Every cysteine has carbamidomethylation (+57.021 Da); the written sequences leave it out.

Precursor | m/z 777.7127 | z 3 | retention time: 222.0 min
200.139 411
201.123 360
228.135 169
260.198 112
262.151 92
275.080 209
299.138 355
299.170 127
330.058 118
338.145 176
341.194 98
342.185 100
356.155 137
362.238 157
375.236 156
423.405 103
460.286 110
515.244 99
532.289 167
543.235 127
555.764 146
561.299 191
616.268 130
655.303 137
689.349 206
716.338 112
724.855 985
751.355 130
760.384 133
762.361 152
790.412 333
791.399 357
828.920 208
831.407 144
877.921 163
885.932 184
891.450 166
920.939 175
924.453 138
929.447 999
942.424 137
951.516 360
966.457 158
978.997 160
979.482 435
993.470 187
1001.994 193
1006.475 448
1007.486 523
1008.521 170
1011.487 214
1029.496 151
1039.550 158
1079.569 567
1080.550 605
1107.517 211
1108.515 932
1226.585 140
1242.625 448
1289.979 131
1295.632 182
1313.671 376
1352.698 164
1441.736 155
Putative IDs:
1) [Carbamyl]-QTTVSNSQQAYQEAFEISKK selected as M+1 | 0.90
Mods: carbamylation on the N-terminus
Monoisotopic mass: 2329.1186 Da
Explained intensity: 27%
Bond coverage: 11 of 19
Assigned peaks: 362.238 (y3 +SKK); 951.516 (y8); 1079.569 (y9 +Q); 1242.625 (y10 +Y); 1313.671 (y11 +A); 1441.736 (y12 +Q); 828.920 (y14²⁺ +SQ); 885.932 (y15²⁺ +N); 929.447 (y16²⁺ +S); 978.997 (y17²⁺ +V); 1029.496 (y18²⁺ +T); 920.939 (y16-NH3²⁺); 356.155 (b3-H2O); 543.235 (b5-NH3)

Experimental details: Organism: Homo sapiens. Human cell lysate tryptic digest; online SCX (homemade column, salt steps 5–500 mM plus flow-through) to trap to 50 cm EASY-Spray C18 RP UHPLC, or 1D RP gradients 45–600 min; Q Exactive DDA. Sample details: material: cell lysate tryptic digest; method: 1D RP UHPLC-MS/MS, 600 min gradient. The sample was digested using trypsin. The fragments were produced by HCD.